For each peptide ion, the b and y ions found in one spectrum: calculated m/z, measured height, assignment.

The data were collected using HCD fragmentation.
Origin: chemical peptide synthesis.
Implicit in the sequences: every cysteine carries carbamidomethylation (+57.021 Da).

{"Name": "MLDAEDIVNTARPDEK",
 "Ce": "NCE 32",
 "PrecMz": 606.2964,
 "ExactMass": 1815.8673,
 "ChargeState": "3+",
 "m_z": [147.1128,245.1318,276.1554,360.1588,391.1823,408.7141,431.1959,465.7356,488.2351,515.2698,560.2385,571.8118,629.3253,644.3362,675.2654,693.8466,715.3734,729.3652,786.8787,816.4210,843.4207,930.4639,1029.5323,1142.6165,1257.6433,1386.6859],
 "rel": [18,50,52,35,1,1,4,5,30,14,2,18,31,14,3,29,22,46,100,31,34,82,73,11,13,3],
 "ion": ["y(1)","b(2)","y(2)","b(3)","y(3)","y(7)++","b(4)","y(8)++","y(4)","y(9)++","b(5)","y(10)++","y(11)++","y(5)","b(6)","y(12)++","y(6)","y(13)++","y(14)++","y(7)","y(15)++","y(8)","y(9)","y(10)","y(11)","y(12)"]}

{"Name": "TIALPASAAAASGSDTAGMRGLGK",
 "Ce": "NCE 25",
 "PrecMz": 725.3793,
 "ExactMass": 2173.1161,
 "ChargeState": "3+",
 "m_z": [147.1128,215.1390,286.1761,399.2602,618.8037,689.8408,718.4028,725.3594,760.8779,804.3939,839.9125,867.4935,888.4389,944.9809,980.4995,1149.5681,1236.6001,1449.7114],
 "rel": [1,20,43,10,1,1,1,61,1,4,3,2,100,7,34,1,2,1],
 "ion": ["y(1)","b(2)","b(3)","b(4)","y(13)++","y(15)++","y(7)","y(16)++","y(17)++","y(18)++","y(19)++","b(10)","y(20)++","y(21)++","y(22)++","y(12)","y(13)","y(16)"]}

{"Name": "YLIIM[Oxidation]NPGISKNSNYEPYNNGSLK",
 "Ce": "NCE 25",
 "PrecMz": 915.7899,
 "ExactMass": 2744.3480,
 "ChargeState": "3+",
 "m_z": [277.1547,390.2387,446.7298,857.9052,861.4539,892.4523,927.4587,991.4843,1021.4949,1048.5059,1122.0236,1178.5656,1184.5582,1235.1075],
 "rel": [69,33,8,18,8,83,12,79,17,70,65,100,9,44],
 "ion": ["b(2)","b(3)","y(8)++","y(15)++","b(7)","y(8)","b(16)++","y(18)++","y(9)","y(19)++","y(20)++","y(21)++","y(10)","y(22)++"]}